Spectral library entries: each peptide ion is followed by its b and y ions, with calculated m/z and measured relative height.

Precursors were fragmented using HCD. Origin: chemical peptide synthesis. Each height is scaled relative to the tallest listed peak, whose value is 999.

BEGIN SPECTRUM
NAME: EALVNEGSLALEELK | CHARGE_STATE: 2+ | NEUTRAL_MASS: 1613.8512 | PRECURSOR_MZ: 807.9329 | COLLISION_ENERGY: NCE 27
147.113 | 127 [y1]
201.087 | 458 [b2]
260.197 | 108 [y2]
314.171 | 748 [b3]
389.239 | 47 [y3]
413.239 | 120 [b4]
518.282 | 172 [y4]
527.282 | 44 [b5]
631.366 | 128 [y5]
651.351 | 85 [y12++]
656.325 | 89 [b6]
702.403 | 216 [y6]
707.893 | 91 [y13++]
815.487 | 129 [y7]
902.519 | 119 [y8]
959.541 | 676 [y9]
984.500 | 45 [b10]
1088.583 | 325 [y10]
1202.626 | 999 [y11]
1301.695 | 347 [y12]
END SPECTRUM

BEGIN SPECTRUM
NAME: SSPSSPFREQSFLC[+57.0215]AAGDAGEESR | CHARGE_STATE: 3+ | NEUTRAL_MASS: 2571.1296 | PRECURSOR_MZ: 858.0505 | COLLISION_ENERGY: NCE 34
175.071 | 70 [b2]
175.119 | 122 [y1]
262.151 | 265 [y2]
272.124 | 90 [b3]
359.156 | 18 [b4]
391.194 | 144 [y3]
446.188 | 20 [b5]
446.194 | 20 [y9++]
520.236 | 37 [y4]
552.259 | 18 [b10++]
577.258 | 256 [y5]
595.775 | 24 [b11++]
648.295 | 999 [y6]
763.322 | 188 [y7]
820.343 | 831 [y8]
846.410 | 35 [b8]
891.380 | 735 [y9]
941.921 | 16 [y17++]
962.417 | 525 [y10]
975.453 | 24 [b9]
1063.982 | 169 [y19++]
1103.512 | 70 [b10]
1107.498 | 79 [y20++]
1122.448 | 475 [y11]
1151.014 | 73 [y21++]
1190.544 | 88 [b11]
1199.540 | 89 [y22++]
1235.532 | 112 [y12]
1337.612 | 104 [b12]
1382.600 | 34 [y13]
1450.696 | 62 [b13]
END SPECTRUM

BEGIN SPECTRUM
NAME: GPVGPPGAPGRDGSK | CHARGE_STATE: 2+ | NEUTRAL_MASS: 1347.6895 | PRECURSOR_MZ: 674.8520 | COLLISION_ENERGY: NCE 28
147.113 | 87 [y1]
155.081 | 221 [b2]
254.150 | 97 [b3]
291.166 | 89 [y3]
311.171 | 123 [b4]
408.224 | 83 [b5]
471.244 | 72 [y10++]
519.770 | 999 [y11++]
548.281 | 826 [y12++]
597.815 | 85 [y13++]
601.799 | 45 [b14++]
633.336 | 130 [b8]
646.341 | 61 [y14++]
716.369 | 334 [y7]
787.406 | 45 [y8]
787.410 | 45 [b10]
844.427 | 81 [y9]
941.480 | 298 [y10]
1038.533 | 263 [y11]
1058.538 | 108 [b12]
1095.554 | 271 [y12]
1194.623 | 73 [y13]
END SPECTRUM